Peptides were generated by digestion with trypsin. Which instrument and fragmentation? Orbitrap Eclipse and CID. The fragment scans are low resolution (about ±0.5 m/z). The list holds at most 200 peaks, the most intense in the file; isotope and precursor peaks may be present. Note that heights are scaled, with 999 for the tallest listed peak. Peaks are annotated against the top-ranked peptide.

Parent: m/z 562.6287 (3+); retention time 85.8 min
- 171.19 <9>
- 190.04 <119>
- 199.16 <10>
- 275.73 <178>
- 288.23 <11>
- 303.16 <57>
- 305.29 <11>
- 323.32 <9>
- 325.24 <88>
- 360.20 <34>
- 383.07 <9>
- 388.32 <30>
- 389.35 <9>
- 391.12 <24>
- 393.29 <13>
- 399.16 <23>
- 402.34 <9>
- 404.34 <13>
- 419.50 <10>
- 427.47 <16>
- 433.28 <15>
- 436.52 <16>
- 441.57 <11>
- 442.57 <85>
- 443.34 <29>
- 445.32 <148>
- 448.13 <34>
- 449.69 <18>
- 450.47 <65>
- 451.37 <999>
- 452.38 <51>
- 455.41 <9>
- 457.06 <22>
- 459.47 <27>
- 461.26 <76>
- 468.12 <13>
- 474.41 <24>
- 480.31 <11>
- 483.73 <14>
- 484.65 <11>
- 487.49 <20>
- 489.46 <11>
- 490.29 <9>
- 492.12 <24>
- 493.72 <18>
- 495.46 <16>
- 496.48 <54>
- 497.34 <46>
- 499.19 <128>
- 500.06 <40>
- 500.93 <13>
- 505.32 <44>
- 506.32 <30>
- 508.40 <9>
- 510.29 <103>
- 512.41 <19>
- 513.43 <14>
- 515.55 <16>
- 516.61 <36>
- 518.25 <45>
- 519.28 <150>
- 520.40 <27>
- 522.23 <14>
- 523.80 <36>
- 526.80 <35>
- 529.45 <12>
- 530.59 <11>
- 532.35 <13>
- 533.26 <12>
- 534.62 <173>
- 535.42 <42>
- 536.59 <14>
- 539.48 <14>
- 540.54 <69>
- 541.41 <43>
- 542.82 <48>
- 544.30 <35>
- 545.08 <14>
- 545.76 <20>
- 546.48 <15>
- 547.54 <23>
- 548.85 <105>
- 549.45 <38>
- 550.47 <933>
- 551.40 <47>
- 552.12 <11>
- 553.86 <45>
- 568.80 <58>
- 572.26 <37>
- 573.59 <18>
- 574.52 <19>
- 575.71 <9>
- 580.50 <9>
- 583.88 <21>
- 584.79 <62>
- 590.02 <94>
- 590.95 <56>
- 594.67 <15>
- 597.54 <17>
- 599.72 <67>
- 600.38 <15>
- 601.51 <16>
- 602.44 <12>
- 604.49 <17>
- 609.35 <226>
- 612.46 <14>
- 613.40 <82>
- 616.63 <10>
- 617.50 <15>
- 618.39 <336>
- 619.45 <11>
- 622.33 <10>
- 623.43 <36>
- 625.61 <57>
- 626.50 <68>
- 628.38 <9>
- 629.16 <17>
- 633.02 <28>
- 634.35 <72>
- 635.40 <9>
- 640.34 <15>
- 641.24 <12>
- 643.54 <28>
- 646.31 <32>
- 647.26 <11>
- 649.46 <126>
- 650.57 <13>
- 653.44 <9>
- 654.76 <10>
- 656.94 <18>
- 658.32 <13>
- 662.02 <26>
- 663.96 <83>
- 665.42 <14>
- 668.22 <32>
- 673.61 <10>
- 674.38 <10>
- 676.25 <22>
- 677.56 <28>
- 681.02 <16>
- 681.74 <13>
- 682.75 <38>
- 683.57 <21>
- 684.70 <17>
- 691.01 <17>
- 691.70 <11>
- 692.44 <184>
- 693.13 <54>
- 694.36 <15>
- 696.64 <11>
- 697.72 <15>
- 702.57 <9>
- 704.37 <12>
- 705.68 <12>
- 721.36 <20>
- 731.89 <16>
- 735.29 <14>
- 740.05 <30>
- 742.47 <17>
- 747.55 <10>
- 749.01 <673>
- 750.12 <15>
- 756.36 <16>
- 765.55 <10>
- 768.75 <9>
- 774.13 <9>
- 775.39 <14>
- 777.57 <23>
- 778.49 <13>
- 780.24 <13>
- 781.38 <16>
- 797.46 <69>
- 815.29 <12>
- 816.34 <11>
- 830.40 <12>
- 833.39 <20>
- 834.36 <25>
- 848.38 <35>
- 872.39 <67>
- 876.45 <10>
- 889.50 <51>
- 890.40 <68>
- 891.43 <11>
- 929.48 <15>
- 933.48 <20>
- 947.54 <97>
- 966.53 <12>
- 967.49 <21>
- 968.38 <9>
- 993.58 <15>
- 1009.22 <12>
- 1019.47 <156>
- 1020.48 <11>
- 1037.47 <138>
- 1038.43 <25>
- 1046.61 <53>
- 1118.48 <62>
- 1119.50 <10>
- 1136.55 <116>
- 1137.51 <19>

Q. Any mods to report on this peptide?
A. Yes, this peptide carries acetylation on the N-terminus, oxidation on M1 and a TMTpro tag on K13.

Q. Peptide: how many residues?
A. Length: 13 residues.

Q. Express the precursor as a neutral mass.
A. 1684.864 Da, i.e. (m/z − 1.00728) × 3.

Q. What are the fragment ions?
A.
451.37 → y1 +K(tmtpro)
550.47 → y2 +V
275.73 → y2^2
649.46 → y3 +V
325.24 → y3^2
548.85 → y8^2
613.40 → y9^2 +E
663.96 → y10^2 +T
692.44 → y11^2 +G
749.01 → y12^2 +L
190.04 → b1 +(ac)-M(ox)
303.16 → b2 +L
360.20 → b3 +G
461.26 → b4 +T
833.39 → b8
890.40 → b9 +G
1037.47 → b10 +F
519.28 → b10^2
1136.55 → b11 +V
568.80 → b11^2
618.39 → b12^2 +V
572.26 → b5-H2O
872.39 → b9-H2O
1019.47 → b10-H2O
510.29 → b10-H2O^2
1118.48 → b11-H2O
609.35 → b12-H2O^2
452.38 → y1+i
551.40 → y2+i
650.57 → y3+i
891.43 → b9+i
1020.48 → b10-H2O+i
1038.43 → b10+i
1119.50 → b11-H2O+i
1137.51 → b11+i

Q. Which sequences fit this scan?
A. (ac)-M(ox)LGTEGGEGFVVK(tmtpro)
Confidence: 99%

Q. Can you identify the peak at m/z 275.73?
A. At m/z 275.73: y2^2, corresponding to the last 2 residues (VK), charge 2+.

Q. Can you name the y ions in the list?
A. y1, y2, y3, y8, y9, y10, y11 and y12.

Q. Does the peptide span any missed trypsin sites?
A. None were missed.

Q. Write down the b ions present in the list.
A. b1, b2, b3, b4, b8, b9, b10, b11 and b12.